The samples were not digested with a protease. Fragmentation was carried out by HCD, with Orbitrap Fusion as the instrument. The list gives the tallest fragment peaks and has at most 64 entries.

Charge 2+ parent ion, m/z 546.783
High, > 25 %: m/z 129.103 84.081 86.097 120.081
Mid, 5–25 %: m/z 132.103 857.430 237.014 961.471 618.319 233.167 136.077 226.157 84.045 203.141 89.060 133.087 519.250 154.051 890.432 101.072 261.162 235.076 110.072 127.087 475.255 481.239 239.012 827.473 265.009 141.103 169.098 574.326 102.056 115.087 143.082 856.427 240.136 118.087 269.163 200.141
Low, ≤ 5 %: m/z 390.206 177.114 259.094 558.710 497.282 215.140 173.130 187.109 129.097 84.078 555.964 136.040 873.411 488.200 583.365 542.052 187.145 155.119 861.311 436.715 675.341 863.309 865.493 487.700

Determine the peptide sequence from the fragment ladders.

The precursor ion at m/z 546.783 carries charge 2+, so its neutral mass is 1091.551 Da.

Starting from water plus a proton (19.018), the y series reads from the C-terminus:
y1 132.103: +113.085 = L/I
y2 203.141: +71.038 = A
y(n) 475.255: +272.114 = a gap of unknown composition
y(n) 574.326: +99.071 = V
Delta mass, final y ion to intact peptide (MH+): 518.23 = a gap of unknown composition

The b series goes from the N-terminus, and its starting value is a proton (1.007):
b2 261.162: +260.155 = a mass that would fit F + L/I
b3 390.206: +129.044 = E
b4 519.250: +129.044 = E
b5 618.319: +99.069 = V
b6 675.341: +57.022 = G
b8 890.432: +215.091 = a mass that would fit N + T, or Q + S
b9 961.471: +71.039 = A
Gap between the last b ion and the whole peptide (MH+, less water): 113.08 = L/I

These singly charged ions give only part of the sequence: [gap 260.155]EEVG[gap 215.091]AL. Any L could be I.

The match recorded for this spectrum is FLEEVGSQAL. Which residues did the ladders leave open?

FL weighs 260.152, for the gap of 260.155.
SQ weighs 215.091, for the gap of 215.091.
The whole peptide comes to 1091.550 Da, against 1091.551 measured.

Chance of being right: 99%
Fragment matches: imm(E-H2O) 84.05 | imm(L/I) 86.10 | imm(Q) 101.07 | imm(E) 102.06 | imm(F) 120.08 | y1 132.10 | y2 203.14 | a2 233.17 | b2 261.16 | b3 390.21 | y5 475.26 | b4 519.25 | y6 574.33 | b5 618.32 | b6 675.34 | b8-NH3 873.41 | b8 890.43 | b9 961.47